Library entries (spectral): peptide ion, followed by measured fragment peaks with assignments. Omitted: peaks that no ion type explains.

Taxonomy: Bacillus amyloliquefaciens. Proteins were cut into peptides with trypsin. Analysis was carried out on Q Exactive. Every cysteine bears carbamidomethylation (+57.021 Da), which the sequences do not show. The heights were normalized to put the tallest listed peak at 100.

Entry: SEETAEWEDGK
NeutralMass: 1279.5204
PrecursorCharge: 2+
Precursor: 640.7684
mz: [102.055, 129.102, 130.086, 147.113, 159.092, 186.124, 189.087, 199.071, 201.087, 204.134, 213.087, 217.082, 231.098, 259.093, 302.133, 319.161, 346.125, 430.194, 448.205, 634.284, 745.318, 763.324, 834.363, 935.411, 1064.457]
intensity: [20.3, 30.3, 12.1, 14.9, 20.3, 12.5, 100.0, 18.3, 3.6, 28.1, 10.3, 79.9, 3.5, 4.6, 3.6, 39.8, 12.0, 5.9, 28.1, 47.9, 4.3, 26.3, 37.7, 38.1, 27.6]
ann: ["Imm-E", "y1-H2O", "y1-NH3", "y1", "Imm-W", "y2-H2O", "a2", "b2-H2O", "int AE", "y2", "int ET-H2O", "b2", "int ET", "int EE", "y3-NH3", "y3", "b3", "y4-H2O", "y4", "y5", "y6-H2O", "y6", "y7", "y8", "y9"]
Assignment confidence: near certain, 99%

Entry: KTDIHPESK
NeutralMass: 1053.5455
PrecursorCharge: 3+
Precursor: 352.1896
mz: [101.108, 102.055, 110.072, 129.103, 130.087, 147.113, 216.134, 230.624, 234.145, 314.135, 328.150, 345.178, 346.515, 363.187, 366.178, 441.235, 442.234, 460.241, 463.733, 467.227, 579.293, 597.293]
intensity: [6.5, 10.0, 100.0, 76.4, 29.1, 32.9, 6.6, 16.3, 30.0, 6.9, 11.0, 10.7, 5.7, 6.2, 3.1, 3.1, 7.1, 39.4, 6.4, 7.7, 6.5, 6.1]
ann: ["a1", "Imm-E", "Imm-H", "y1-H2O", "y1-NH3", "y1", "y2-H2O", "y4++", "y2", "int PES", "b3-NH3", "b3", "prec-NH3+++", "y3", "int DIH", "b4-NH3", "y4-H2O", "y4", "y8++", "int TDIH", "y5-H2O", "y5"]
Assignment confidence: near certain, 99%

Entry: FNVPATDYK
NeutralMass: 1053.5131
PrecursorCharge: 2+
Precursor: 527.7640
mz: [120.081, 129.102, 130.085, 136.075, 147.112, 234.124, 245.091, 262.118, 310.175, 385.172, 694.339, 793.404]
intensity: [100.0, 20.8, 5.8, 26.1, 22.1, 5.5, 10.0, 90.2, 22.5, 27.2, 69.2, 8.6]
ann: ["Imm-F", "y1-H2O", "y1-NH3", "Imm-Y", "y1", "a2", "b2-NH3", "b2", "y2", "int PATD", "y6", "y7"]
Assignment confidence: near certain, 99%

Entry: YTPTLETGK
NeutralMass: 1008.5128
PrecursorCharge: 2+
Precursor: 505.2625
mz: [129.102, 130.087, 136.076, 147.113, 204.135, 237.123, 265.117, 305.182, 373.206, 648.353, 745.407]
intensity: [13.0, 13.5, 100.0, 22.7, 11.1, 71.5, 15.4, 43.8, 39.2, 44.7, 74.8]
ann: ["y1-H2O", "y1-NH3", "Imm-Y", "y1", "y2", "a2", "b2", "y3", "y7++", "y6", "y7"]
Assignment confidence: near certain, 99%